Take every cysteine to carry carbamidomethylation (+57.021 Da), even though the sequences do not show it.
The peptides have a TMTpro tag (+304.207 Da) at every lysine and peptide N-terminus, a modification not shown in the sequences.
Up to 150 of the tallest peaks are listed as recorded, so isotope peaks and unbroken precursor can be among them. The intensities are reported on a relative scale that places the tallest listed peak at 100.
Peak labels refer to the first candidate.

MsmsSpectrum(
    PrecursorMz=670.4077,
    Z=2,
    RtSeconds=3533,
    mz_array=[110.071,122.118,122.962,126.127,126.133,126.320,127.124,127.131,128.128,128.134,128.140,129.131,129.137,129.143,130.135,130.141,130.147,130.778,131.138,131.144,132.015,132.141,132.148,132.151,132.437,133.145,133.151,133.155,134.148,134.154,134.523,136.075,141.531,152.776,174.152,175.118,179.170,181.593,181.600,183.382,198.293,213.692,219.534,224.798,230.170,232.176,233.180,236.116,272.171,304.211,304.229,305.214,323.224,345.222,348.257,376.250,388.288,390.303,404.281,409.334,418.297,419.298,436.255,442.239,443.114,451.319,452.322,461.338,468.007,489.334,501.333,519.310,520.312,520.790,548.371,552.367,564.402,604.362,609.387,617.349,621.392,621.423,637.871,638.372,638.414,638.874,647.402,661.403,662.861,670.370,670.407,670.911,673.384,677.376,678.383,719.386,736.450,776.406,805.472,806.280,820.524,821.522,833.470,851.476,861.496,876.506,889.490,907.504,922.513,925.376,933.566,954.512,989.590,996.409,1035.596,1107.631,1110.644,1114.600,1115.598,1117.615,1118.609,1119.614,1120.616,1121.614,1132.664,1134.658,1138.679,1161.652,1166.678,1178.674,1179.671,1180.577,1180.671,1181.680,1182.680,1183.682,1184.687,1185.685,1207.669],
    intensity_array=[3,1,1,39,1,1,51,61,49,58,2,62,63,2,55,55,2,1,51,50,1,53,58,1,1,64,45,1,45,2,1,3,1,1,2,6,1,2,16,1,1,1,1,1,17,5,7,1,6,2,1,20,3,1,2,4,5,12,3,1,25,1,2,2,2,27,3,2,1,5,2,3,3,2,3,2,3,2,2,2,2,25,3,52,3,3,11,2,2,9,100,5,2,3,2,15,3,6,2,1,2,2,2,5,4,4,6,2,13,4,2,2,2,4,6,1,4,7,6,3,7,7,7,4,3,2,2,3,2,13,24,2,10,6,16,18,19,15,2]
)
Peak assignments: 451.319 is y_1, 564.402 is y_2, 621.423 is y_3, 736.450 is y_4, 851.476 is y_5, 922.513 is y_6, 418.297 is b_1, 489.334 is b_2, 604.362 is b_3, 719.386 is b_4, 776.406 is b_5, 889.490 is b_6, 833.470 is y_5-H2O, 390.303 is a_1, 461.338 is a_2, 861.496 is a_6, 661.403 is p-H2O++, 670.407 is p++, 305.214 is tag ion, 126.127 is reporter ion, 126.133 is reporter ion, 127.124 is reporter ion, 127.131 is reporter ion, 128.128 is reporter ion, 128.134 is reporter ion, 128.140 is reporter ion, 129.131 is reporter ion, 129.137 is reporter ion, 129.143 is reporter ion, 130.135 is reporter ion, 130.141 is reporter ion, 130.147 is reporter ion, 131.138 is reporter ion, 131.144 is reporter ion, 132.141 is reporter ion, 132.148 is reporter ion, 132.151 is reporter ion, 133.145 is reporter ion, 133.151 is reporter ion, 133.155 is reporter ion, 134.148 is reporter ion, 134.154 is reporter ion, 419.298 is b_1 isotope, 452.322 is y_1 isotope, 670.911 is p++ isotope
Proposed peptide: IAS(fo)DGLK
Reliability: strong
Monoisotopic mass: 1338.8004 Da | Precursor error: +0.3 ppm | Intensity explained: 73% | Cleavages seen: 6 of 6 | Neutral mass: 1338.801 Da

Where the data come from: The sample originates from Mus musculus. A TMTpro 16-plex reference sample built from liver proteomes of eight genetically divergent mouse strains serves as a standard to measure reporter-ion interference, using peptides carrying strain-specific missense variants. The same mixed standard was injected in triplicate with three acquisition methods (high-resolution MS2, SPS-MS3, real-time-search MS3), each with and without FAIMS ion mobility. Sample details: material: liver; mixed channels: liver from 8 mouse strains (129S1/SvImJ, A/J, C57BL/6J, CAST/EiJ, NOD/ShiLtJ, NZO/HlLtJ, PWK/PhJ, WSB/EiJ). Digestion: trypsin. Instrument: Orbitrap Eclipse; fragmentation: HCD.